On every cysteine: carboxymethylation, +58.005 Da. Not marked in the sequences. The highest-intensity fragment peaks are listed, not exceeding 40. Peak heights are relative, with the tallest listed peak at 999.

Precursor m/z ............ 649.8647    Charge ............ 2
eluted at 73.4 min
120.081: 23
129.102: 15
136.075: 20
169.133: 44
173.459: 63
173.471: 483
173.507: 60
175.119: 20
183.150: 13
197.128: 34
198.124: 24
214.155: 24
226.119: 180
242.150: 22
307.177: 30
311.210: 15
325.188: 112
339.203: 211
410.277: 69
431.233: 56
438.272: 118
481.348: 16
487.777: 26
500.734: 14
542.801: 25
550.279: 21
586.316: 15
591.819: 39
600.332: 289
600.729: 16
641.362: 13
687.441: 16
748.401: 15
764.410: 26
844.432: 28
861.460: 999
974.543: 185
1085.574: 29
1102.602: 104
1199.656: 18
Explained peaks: 175.119: y1 +R; 550.279: y4 +NFN; 764.410: y6 +IT; 861.460: y7 +P; 431.233: y7²⁺; 974.543: y8 +L; 487.777: y8²⁺; 1102.602: y9 +Q; 1199.656: y10 +P; 600.332: y10²⁺; 197.128: b2 +VP; 325.188: b3 +Q; 438.272: b4 +L; 844.432: y7-NH3; 1085.574: y9-NH3; 542.801: y9-H2O²⁺; 591.819: y10-NH3²⁺; 307.177: b3-H2O; 169.133: a2; 410.277: a4; 198.124: int(PQ-CO); 214.155: int(QL-CO); 226.119: int(PQ); 242.150: int(QL); 339.203: int(PQL); 120.081: Imm-F
Peptide: VPQLPITNFNR (high, 99%)
Modified residues: none
Theoretical neutral mass: 1297.7143 Da
Mass error: +0.4 ppm
Share of listed intensity explained: 78%
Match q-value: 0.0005
Measured neutral mass: 1297.715 Da

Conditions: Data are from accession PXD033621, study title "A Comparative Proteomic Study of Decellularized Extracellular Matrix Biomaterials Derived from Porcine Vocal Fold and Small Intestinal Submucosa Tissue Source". The sample was taken from Sus scrofa. Conditions of this sample: material: small intestinal submucosa; treatment: decellularized (commercial). Enzymatic digestion was performed using trypsin. Mass spectrometer: Orbitrap Fusion.